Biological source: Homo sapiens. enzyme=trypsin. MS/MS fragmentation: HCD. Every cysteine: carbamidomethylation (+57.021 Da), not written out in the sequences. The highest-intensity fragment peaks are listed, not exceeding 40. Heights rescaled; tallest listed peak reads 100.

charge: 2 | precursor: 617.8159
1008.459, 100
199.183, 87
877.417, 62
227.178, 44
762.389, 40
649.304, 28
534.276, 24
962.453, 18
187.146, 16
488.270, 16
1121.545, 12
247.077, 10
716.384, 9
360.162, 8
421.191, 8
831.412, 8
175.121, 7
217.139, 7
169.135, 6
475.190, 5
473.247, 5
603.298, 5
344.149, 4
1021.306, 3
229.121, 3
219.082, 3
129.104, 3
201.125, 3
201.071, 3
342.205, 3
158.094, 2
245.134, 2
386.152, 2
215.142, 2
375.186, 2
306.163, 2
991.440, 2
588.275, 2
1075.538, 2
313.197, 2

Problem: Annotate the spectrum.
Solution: 175.12: y1 +R, 306.16: y2 +M, 421.19: y3 +N[Deamidated], 534.28: y4 +I, 649.30: y5 +D, 762.39: y6 +L, 877.42: y7 +D, 1008.46: y8 +M, 1121.55: y9 +L, 227.18: b2 +LL, 473.25: b4 +MD, 158.09: y1-NH3, 991.44: y8-NH3, 199.18: a2, 201.13: internal-DL-CO, 217.14: internal-LM-CO, 219.08: internal-MD-CO, 229.12: internal-DL, 245.13: internal-LM, 247.08: internal-MD, 342.21: internal-LDI, 344.15: internal-DLD, 360.16: internal-LMD, 475.19: internal-MDLD

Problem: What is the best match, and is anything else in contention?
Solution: LLMDLDIN[Deamidated]MR (almost certain)

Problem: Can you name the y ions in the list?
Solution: y1, y2, y3, y4, y5, y6, y7, y8 and y9.

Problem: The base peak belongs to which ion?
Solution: The ion observed at m/z 1008.459 is y8. It represents the last 8 residues (MDLDINMR), charge 1+.

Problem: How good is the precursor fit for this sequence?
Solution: m/z (calc) = 617.8121; error = +6.1 ppm.

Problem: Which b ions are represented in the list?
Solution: b2 and b4.